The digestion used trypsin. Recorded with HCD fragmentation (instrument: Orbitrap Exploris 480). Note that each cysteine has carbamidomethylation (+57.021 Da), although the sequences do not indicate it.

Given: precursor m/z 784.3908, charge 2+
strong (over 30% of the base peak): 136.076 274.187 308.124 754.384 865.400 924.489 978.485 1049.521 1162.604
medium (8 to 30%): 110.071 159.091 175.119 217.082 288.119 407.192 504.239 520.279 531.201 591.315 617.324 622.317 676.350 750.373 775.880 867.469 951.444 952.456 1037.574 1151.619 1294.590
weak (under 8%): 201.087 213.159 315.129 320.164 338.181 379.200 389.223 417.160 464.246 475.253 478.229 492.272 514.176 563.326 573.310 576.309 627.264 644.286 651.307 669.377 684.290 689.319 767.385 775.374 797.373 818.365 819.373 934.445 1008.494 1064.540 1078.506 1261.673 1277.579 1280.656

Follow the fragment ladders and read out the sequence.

A precursor at m/z 784.3908 with charge 2+ means a neutral mass of 1566.767 Da.

With water plus a proton (19.018) as the starting point, the y ladder from the C-terminus reads:
y1 175.119: +156.101 = R
y2 274.187: +99.068 = V
y4 504.239: +230.052 = a gap consistent with D + D
y5 617.324: +113.085 = L/I
y6 754.384: +137.060 = H
y7 867.469: +113.085 = L/I
y8 924.489: +57.020 = G
y9 1037.574: +113.085 = L/I
y10 1151.619: +114.045 = N
y11 1280.656: +129.037 = E
From the last y ion to the whole peptide (MH+): 287.12 = possibly T + W

The b series goes from the N-terminus, and its starting value is a proton (1.007):
b2 217.082: +216.075 = possibly D + T, or E + S
b3 288.119: +71.037 = A
b4 417.160: +129.041 = E
b5 531.201: +114.041 = N
b6 644.286: +113.085 = L/I
b? 951.444: +307.158 = an unassigned stretch
b? 1064.540: +113.096 = L/I
b? 1294.590: +230.050 = a gap consistent with D + D
From the last b ion to the whole peptide (MH+ - H2O): 255.17 = possibly R + V

From these steps alone: <216.075>AENLGLHL<230.050>VR. I and L are not distinguished.

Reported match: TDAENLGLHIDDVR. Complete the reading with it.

216.075 Da is TD, whose residues add up to 216.075.
230.050 Da is DD, whose residues add up to 230.054.
The whole peptide comes to 1566.764 Da, against 1566.767 measured.

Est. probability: 99%
Annotated peaks: immonium H at 110.071 | y1 at 175.119 | AE internal at 201.087 | b2 at 217.082 | y2 at 274.187 | b3 at 288.119 | AEN internal at 315.129 | b4 at 417.160 | y4 at 504.239 | b5-NH3 at 514.176 | b5 at 531.201 | y10++ at 576.309 | y5 at 617.324 | b6-NH3 at 627.264 | b6 at 644.286 | y12++ at 676.350 | b7-NH3 at 684.290 | y6 at 754.384 | p-NH3++ at 775.880 | b8-NH3 at 797.373 | y7 at 867.469 | y8 at 924.489 | b9 at 951.444 | y9 at 1037.574 | b10 at 1064.540 | y10 at 1151.619 | y11 at 1280.656 | b12 at 1294.590